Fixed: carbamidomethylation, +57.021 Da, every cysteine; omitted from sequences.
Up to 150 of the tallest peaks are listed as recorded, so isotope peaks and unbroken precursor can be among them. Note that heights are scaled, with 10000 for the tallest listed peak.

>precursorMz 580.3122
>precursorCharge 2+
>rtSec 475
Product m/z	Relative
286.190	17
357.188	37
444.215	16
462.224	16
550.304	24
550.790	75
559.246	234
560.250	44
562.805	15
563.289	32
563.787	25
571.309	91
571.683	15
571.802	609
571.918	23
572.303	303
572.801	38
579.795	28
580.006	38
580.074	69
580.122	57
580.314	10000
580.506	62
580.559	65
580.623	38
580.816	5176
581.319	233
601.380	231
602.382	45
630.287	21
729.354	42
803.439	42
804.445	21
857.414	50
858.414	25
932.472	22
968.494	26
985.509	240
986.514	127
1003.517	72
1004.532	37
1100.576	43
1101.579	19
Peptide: RAESDAVQKR (0.99)
Elemental formula: C46H82N18O17
Monoisotopic mass: 1158.6105 Da
Mass error: -0.6 ppm
Bond coverage: 8 of 9
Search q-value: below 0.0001
Order not fixed by the main ion series: S4-D5
Fragment matches:
m/z 286.190: y2-17
m/z 357.188: b3
m/z 559.246: b5
m/z 560.250: b5 13C
m/z 571.309: p-18^2
m/z 571.802: p-17^2
m/z 572.303: p-17^2 13C
m/z 572.801: p-17^2 13C2
m/z 580.314: p^2
m/z 601.380: y5
m/z 602.382: y5 13C
m/z 630.287: b6
m/z 729.354: b7
m/z 803.439: y7
m/z 804.445: y7 13C
m/z 857.414: b8
m/z 858.414: b8 13C
m/z 932.472: y8
m/z 985.509: b9
m/z 986.514: b9 13C
m/z 1003.517: y9

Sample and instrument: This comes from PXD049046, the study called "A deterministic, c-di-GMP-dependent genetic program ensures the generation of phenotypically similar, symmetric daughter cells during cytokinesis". The sample was prepared from Myxococcus xanthus. The proteins were cleaved with trypsin. Precursors were fragmented using HCD; instrument: Orbitrap Exploris 480.